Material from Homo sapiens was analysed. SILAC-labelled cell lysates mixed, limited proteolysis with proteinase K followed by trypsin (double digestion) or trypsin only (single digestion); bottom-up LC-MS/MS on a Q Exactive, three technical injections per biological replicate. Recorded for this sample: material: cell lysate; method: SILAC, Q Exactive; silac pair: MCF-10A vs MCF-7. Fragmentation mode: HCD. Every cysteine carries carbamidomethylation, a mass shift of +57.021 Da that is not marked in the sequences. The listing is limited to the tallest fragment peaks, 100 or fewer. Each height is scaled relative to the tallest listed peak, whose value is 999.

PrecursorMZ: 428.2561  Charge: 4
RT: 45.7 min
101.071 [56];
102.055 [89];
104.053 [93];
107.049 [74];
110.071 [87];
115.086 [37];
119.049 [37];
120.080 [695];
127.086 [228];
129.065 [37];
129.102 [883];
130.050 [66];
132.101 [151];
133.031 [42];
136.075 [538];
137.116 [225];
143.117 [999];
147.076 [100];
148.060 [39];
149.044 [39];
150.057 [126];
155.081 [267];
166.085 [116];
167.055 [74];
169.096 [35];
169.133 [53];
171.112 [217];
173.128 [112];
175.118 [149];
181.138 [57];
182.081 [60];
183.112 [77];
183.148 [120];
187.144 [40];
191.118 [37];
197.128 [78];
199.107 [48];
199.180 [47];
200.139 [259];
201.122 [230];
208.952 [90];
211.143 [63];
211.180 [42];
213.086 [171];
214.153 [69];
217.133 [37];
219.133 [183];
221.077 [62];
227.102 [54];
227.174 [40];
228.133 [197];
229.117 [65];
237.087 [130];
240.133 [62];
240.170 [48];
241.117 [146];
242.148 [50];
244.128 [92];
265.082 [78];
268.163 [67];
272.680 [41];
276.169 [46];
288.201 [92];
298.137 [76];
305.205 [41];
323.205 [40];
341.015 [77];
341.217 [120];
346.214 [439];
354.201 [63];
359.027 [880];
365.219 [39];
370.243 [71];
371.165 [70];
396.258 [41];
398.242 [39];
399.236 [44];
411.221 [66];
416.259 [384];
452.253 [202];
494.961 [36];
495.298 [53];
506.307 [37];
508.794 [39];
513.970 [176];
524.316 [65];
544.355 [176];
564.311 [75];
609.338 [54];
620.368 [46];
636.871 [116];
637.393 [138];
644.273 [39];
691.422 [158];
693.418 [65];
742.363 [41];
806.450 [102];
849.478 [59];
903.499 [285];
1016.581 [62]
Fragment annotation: 175.118 = y1, 288.201 = y2, 416.259 = y3, 544.355 = y4, 272.680 = y4²⁺, 691.422 = y5, 346.214 = y5²⁺, 806.450 = y6, 903.499 = y7, 452.253 = y7²⁺, 1016.581 = y8, 508.794 = y8²⁺, 636.871 = y10²⁺, 693.418 = y11²⁺, 494.961 = y12³⁺, 513.970 = y13³⁺, 171.112 = b2, 228.133 = b3, 399.236 = y3-NH3, 564.311 = y9-NH3²⁺, 143.117 = a2, 200.139 = a3, 268.163 = GPI internal, 370.243 = IKQ internal, 396.258 = GPIK internal, 101.071 = imm Q, 120.080 = imm F, 495.298 = y12³⁺ 13C
Peptide: AVGPIKQLPDFKQIR
Conf.: 0.99
Other candidates: -
PTMs: none
Molecular formula: C79H132N22O20
Cleavages seen: 12 of 14
Organism: Homo sapiens
Precursor neutral mass: 1708.995 Da
Residues the ladder does not order: A1-V2, K6-Q7